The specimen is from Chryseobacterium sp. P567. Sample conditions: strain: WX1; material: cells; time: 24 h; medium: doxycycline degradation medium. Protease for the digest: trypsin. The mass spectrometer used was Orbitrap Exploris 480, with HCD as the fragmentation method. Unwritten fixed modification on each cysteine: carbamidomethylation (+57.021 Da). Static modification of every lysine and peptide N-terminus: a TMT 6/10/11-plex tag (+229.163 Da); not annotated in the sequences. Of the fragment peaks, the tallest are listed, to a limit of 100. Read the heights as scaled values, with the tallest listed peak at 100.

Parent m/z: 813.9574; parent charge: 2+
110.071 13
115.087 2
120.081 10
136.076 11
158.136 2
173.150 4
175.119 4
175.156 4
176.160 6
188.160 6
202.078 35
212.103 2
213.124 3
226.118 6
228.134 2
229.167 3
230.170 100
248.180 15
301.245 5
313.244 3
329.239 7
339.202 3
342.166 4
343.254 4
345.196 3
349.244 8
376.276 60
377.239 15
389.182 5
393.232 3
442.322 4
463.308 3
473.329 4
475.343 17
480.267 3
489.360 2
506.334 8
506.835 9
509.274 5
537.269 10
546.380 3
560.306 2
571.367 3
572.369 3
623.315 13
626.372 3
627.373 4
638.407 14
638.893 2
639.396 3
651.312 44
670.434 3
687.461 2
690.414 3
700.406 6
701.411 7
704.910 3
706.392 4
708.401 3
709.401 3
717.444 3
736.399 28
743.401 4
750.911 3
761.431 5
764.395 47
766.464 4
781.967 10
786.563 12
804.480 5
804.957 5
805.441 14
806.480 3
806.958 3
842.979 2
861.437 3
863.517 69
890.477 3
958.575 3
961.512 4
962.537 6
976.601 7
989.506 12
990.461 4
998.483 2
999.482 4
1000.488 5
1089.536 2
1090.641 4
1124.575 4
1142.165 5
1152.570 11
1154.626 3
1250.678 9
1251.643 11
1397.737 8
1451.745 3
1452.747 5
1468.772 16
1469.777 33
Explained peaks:
m/z 120.081: F immonium
m/z 136.076: Y immonium
m/z 226.118: int(PQ)
m/z 228.134: int(NL)
m/z 230.170: whole tag
m/z 339.202: int(LPQ)
m/z 349.244: a1
m/z 376.276: y1
m/z 377.239: b1
m/z 389.182: int(PQY)
m/z 475.343: y2
m/z 509.274: a2
m/z 537.269: b2
m/z 623.315: a3
m/z 638.407: y3
m/z 651.312: b3
m/z 736.399: a4
m/z 764.395: b4
m/z 766.464: y4
m/z 804.957: precursor-H2O²⁺
m/z 805.441: precursor-NH3²⁺
m/z 863.517: y5
m/z 961.512: a6
m/z 976.601: y6
m/z 989.506: b6
m/z 1090.641: y7
m/z 1124.575: a7
m/z 1152.570: b7
m/z 1250.678: y8
m/z 1251.643: b8
Putative peptide: FCNLPQYVK - 0.99
Mods: only the fixed ones
Elemental formula: C70[13C]8H121N15[15N]2O18S
Calculated mass: 1625.9005 Da
Explained intensity: 60%
Backbone bonds with an ion: 8 of 8
Observed mass: 1625.900 Da
Termini: one end was not made by the enzyme